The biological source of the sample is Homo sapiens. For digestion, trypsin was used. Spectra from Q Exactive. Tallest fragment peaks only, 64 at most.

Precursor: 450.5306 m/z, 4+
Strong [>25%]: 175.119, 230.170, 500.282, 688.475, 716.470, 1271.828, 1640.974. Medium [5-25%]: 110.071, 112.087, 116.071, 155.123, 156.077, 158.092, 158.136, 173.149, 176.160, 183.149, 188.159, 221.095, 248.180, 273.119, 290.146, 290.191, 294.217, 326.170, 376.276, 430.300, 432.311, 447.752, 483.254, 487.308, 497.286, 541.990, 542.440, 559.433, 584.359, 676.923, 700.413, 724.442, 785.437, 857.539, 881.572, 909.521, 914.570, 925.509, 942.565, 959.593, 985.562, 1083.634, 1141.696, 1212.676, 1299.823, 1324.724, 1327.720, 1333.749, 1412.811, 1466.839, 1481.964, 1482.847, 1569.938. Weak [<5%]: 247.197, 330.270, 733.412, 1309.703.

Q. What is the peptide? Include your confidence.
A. (tmt)-K(tmt)EPEK(tmt)PIDR [99%]

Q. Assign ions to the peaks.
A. y1 +R 175.119; y2 +D 290.146; y4 +PI 500.282; y5 +K(tmt) 857.539; y7 +PE 1083.634; y8 +E 1212.676; b1 2+ +(tmt)-K(tmt) 294.217; b2 +E 716.470; b4 +PE 942.565; b5 +K(tmt) 1299.823; y1-NH3 158.092; y2-NH3 273.119; y4-NH3 483.254; a1 559.433; a2 688.475; a4 914.570; a5 1271.828; int PID 326.170; int PEK(tmt) 584.359; int PEK(tmt)PID 909.521; imm. R-NH3 112.087; cleaved tag 230.170

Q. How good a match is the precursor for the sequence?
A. Expected m/z 450.5303; deviation +0.7 ppm.

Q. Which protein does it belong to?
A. Histone deacetylase complex subunit SAP18 (SAP18, O00422), residues 14 to 22.

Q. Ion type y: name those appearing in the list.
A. y1, y2, y4, y5, y7 and y8.

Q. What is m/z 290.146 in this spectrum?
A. The peak at m/z 290.146 is assigned to y2, which represents the last 2 residues (DR), charge 1+.